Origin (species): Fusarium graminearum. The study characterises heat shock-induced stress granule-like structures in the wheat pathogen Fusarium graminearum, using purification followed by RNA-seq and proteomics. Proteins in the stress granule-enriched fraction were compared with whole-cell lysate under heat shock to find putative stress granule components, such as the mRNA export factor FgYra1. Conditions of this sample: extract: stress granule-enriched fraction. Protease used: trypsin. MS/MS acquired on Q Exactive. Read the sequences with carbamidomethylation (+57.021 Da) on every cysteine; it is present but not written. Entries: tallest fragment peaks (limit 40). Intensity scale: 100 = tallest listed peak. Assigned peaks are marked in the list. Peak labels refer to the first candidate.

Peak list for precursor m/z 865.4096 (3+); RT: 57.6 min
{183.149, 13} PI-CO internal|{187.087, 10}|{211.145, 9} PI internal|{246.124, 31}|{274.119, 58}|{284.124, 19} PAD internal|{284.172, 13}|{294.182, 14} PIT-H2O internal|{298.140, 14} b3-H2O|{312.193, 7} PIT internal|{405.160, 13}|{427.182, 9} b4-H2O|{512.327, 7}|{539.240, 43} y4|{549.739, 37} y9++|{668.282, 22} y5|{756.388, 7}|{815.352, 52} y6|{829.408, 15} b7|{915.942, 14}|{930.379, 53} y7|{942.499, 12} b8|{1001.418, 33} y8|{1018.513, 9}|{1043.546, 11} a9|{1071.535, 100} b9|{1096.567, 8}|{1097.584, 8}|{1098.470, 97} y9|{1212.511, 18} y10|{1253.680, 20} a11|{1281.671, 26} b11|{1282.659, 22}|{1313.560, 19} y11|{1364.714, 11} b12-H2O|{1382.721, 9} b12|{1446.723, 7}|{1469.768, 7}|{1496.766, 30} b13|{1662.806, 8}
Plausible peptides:
  [Acetyl]-ATTEDIRIEPITNPADFEGCFR 0.99
Molecular formula: C112H172N30O39S | Error: -1.9 ppm | Explained intensity: 76% | Cleavages seen: 11 of 21 | Neutral mass: 2593.207 Da